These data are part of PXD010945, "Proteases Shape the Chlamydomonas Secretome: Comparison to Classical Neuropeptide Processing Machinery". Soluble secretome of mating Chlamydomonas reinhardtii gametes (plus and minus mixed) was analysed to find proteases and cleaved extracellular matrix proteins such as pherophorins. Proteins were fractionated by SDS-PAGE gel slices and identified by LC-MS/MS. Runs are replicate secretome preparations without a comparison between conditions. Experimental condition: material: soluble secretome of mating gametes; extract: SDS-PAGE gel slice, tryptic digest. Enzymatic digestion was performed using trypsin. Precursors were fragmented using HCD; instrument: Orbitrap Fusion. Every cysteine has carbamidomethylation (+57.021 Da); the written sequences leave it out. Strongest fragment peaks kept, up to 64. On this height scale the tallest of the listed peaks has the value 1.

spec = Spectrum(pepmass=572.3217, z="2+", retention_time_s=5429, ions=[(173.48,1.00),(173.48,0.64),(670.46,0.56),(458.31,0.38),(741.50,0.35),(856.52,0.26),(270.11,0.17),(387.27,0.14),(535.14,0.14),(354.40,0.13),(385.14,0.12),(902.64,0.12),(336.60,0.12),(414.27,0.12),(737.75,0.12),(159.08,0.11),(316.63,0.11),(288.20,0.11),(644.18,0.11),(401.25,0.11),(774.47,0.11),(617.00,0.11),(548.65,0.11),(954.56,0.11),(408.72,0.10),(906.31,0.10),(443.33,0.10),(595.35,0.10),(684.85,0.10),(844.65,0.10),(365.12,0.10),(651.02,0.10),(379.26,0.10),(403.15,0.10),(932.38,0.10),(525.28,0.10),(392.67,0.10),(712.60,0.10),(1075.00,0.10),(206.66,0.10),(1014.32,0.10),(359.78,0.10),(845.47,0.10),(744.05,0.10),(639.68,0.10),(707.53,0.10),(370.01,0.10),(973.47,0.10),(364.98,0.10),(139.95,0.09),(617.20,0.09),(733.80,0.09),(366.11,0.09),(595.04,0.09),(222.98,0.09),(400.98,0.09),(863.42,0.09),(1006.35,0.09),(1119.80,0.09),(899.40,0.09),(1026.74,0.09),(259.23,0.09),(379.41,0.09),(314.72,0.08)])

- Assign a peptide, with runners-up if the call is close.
  ASEDAVLAVLR [99%]

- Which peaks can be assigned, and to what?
  159.08: b_2, 270.11: b_3-18, 288.20: y_2, 385.14: b_4-18, 387.27: y_3, 403.15: b_4, 458.31: y_4, 670.46: y_6, 741.50: y_7, 856.52: y_8

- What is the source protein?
  Inositol-1-monophosphatase (INM1, A8I3J5), residues 95 to 105 (not unique: other genes encoding it, 1).